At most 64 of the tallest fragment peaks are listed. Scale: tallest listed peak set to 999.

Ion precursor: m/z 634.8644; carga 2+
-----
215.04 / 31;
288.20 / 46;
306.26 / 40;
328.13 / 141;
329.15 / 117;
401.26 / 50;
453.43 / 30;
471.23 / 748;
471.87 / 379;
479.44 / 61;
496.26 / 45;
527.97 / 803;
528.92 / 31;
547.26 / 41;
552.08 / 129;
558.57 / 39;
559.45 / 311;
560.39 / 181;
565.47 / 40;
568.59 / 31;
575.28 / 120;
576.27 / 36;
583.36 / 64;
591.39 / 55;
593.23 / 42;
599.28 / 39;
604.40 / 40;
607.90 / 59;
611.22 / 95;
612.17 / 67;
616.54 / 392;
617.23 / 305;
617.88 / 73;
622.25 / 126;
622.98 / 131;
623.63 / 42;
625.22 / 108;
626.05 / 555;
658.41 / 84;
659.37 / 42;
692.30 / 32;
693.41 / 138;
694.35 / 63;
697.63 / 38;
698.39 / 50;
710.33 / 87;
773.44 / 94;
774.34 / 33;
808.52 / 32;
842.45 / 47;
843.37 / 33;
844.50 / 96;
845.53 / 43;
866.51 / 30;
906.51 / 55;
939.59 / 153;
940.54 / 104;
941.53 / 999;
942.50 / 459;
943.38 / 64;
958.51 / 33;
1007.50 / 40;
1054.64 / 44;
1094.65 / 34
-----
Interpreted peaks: y2+ +LR (288.20) | y3+ +L (401.26) | y5+ +SA (559.45) | y6+ +V (658.41) | y7+ +D (773.44) | y8+ +A (844.50) | y9+ +P (941.53) | y9++ (471.23) | y10+ +L (1054.64) | y10++ (527.97) | b2+ +VD (215.04) | b3+ +L (328.13) | b5+ +PA (496.26) | b6+ +D (611.22) | b7+ +V (710.33) | b11+ (1094.65) | b6-H2O+ (593.23) | b7-H2O+ (692.30) | precursor-H2O++ (626.05) | y6+ iso1 (659.37) | y7+ iso1 (774.34) | y8+ iso1 (845.53) | y9+ iso1 (942.50)
Candidate sequences:
#1 VDLPADVSALLR (high)
Modified residues: none | Calculated mass: 1267.7136 Da | Share of listed intensity explained: 57% | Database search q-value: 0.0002 | Observed mass: 1267.714 Da | Order not shown by the fragments: V1-D2, S8-A9

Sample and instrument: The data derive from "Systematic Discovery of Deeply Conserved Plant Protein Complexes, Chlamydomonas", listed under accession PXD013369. Source species: Chlamydomonas reinhardtii. Conditions of this sample: run type: fraction series; strain: UTEX 2337 (cell wall-less); material: whole cells; extract: nuclear extract (CelLytic PN kit); method: size exclusion fractionation (BioSep-SEC-s4000), Orbitrap Fusion; fraction: 14. The proteins had been digested by trypsin. Fragment masses are of low resolution, good to about 0.5 m/z.